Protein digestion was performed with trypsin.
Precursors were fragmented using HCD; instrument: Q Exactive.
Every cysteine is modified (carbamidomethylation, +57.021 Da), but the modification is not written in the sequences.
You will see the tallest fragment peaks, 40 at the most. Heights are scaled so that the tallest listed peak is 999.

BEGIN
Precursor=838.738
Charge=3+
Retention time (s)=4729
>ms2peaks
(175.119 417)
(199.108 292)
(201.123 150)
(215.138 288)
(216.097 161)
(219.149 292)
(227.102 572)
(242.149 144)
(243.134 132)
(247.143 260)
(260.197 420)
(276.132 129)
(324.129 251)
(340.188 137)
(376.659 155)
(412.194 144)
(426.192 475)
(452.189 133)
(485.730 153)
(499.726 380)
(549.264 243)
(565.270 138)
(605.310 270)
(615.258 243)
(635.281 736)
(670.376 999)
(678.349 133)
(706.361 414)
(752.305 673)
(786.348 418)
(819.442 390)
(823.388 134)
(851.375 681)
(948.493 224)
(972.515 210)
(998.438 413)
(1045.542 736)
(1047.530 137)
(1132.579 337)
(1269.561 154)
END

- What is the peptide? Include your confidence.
  SQDHFHVFVGDLSPEITTEDIK - 0.90

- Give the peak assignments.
  635.281 is b11++; 1045.542 is y9; 851.375 is b7; 752.305 is b6; 227.102 is internal PE; 426.192 is b7++; 260.197 is y2; 706.361 is y6; 998.438 is b8; 819.442 is y7; 499.726 is b8++; 1132.579 is y10; 199.108 is internal PE-CO; 219.149 is internal VF-CO; 215.138 is internal IT; 605.310 is y5; 247.143 is internal VF; 549.264 is b9++; 615.258 is b5; 948.493 is y8; 216.097 is b2; 376.659 is b6++; 1269.561 is b11; 201.123 is internal LS; 340.188 is internal PEI; 823.388 is a7; 243.134 is internal EI

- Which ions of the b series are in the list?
  b2, b5, b6, b7, b8, b9 and b11.

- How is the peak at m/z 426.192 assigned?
  Peak at m/z 426.192, assigned b7++: the first 7 residues (SQDHFHV), charge 2+.

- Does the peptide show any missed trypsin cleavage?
  Count: 0.